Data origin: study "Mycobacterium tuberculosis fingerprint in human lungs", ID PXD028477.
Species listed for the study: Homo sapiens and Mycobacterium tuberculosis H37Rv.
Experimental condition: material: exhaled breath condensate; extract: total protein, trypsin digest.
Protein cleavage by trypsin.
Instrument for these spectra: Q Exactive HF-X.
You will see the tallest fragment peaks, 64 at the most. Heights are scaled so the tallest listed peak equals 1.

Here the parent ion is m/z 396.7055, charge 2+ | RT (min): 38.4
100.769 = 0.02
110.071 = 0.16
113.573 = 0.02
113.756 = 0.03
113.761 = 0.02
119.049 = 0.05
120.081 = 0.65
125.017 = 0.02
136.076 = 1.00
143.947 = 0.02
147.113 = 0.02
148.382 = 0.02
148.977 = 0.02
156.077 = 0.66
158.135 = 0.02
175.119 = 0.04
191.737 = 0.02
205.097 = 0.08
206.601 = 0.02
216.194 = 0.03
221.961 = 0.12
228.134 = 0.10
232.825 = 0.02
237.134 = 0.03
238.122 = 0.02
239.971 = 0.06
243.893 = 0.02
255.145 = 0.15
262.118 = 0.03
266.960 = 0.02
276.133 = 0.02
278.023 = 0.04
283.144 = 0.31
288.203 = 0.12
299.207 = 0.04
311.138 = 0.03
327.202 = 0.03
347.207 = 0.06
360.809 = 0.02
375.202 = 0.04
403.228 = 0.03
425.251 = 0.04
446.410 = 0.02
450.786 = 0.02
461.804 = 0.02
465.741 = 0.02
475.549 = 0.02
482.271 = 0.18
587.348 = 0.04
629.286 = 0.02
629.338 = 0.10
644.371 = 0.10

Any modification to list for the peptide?
No, nothing to report.

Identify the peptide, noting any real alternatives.
YFGGLVH - 95%

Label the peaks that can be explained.
y1: 156.077
y2: 255.145
y4: 425.251
y5: 482.271
y6: 629.338
b2: 311.138
y2-H2O: 237.134
a2: 283.144
int FG: 205.097
int GGL: 228.134
int FGG: 262.118
int GGLV: 327.202
int FGGL: 375.202
imm(H): 110.071
imm(F): 120.081
imm(Y): 136.076

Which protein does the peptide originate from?
Possible beta-1,3-glucanase (Rv0315, O07242, Mycobacterium tuberculosis), residues 125 to 131.

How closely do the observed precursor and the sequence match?
The error is -0.2 ppm relative to the theoretical m/z of 396.7056.

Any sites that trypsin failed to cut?
No missed sites.